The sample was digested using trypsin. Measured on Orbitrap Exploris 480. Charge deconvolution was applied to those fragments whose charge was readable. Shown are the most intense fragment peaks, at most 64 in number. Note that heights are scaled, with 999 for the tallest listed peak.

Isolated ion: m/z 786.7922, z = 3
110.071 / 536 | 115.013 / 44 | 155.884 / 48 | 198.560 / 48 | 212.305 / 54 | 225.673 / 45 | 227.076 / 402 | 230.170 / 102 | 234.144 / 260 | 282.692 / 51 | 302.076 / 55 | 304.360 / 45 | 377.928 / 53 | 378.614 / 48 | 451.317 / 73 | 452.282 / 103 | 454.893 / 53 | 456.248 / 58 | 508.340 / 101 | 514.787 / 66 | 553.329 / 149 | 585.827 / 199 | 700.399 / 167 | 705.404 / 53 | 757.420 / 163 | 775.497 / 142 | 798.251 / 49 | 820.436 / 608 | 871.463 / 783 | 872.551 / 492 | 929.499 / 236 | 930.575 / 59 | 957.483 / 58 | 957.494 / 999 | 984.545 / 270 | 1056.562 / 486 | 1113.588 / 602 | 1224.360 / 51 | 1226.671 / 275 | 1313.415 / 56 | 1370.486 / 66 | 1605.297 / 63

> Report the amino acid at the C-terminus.
Lysine, K.

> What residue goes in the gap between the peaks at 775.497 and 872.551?
The gap equals 97.054 and corresponds to proline (P), which has a residue mass of 97.053.

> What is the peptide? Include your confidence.
[TMTpro]-SEALDHVLLFGPPGLGK[TMTpro] - 99%

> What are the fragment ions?
y1	451.317
y2	508.340
y5	775.497
y6	872.551
b4	705.404
b5	820.436
b6	957.494
b7	1056.562
a6	929.499
immonium H	110.071

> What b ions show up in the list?
b4, b5, b6 and b7.